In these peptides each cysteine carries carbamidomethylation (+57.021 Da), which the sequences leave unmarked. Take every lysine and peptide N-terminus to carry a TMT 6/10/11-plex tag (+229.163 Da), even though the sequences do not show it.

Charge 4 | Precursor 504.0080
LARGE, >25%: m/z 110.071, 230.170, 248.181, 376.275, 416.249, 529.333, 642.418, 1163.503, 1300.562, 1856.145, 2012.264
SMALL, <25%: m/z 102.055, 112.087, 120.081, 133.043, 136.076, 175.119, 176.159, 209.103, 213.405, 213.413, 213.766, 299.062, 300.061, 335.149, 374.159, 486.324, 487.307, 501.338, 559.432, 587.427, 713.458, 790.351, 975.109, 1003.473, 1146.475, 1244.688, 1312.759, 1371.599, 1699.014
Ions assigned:
E immonium	102.055
H immonium	110.071
R-NH3 immonium	112.087
C(cam) immonium	133.043
y1	175.119
AH internal	209.103
cleaved tag	230.170
y2	335.149
CGR internal	374.159
b1	416.249
a2	501.338
b2	529.333
b3	642.418
b4	713.458
y6	790.351
y8	1003.473
y9-NH3	1146.475
y9	1163.503
y10	1300.562
y11	1371.599
Best candidate: WLLAHCGRPQTECR
Confidence: 99%
Taxon: Homo sapiens
Observed mass: 2012.003 Da
Residues whose order the peaks leave open: G7-R8, P9-E12

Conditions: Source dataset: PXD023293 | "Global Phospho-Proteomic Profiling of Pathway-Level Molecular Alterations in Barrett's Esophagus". Derived from Homo sapiens. Sample details: material: esophageal biopsy; multiplexed: Barrett's esophagus, paired adjacent normal and non-Barrett's control biopsies. Proteins were cut into peptides with trypsin. Acquisition instrument: Q Exactive HF-X. Charge deconvolution was applied to those fragments whose charge was readable.